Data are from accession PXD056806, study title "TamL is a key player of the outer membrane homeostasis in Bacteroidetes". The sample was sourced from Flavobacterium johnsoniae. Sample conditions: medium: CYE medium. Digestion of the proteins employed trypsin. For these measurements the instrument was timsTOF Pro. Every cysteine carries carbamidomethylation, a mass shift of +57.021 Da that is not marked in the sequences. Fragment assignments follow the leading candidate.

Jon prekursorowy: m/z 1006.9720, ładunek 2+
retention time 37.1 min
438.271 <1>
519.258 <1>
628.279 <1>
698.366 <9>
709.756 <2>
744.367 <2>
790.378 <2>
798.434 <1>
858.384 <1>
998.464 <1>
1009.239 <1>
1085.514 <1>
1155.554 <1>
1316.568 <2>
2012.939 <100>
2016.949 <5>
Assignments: parent (2012.939), y7 (698.366), b8 (858.384), parent-NH3^2 (998.464), y11 (1155.554)
Peptide: GVLDKDDDCPTVPGPASNR (60%)
Neutral mass: 2011.929 Da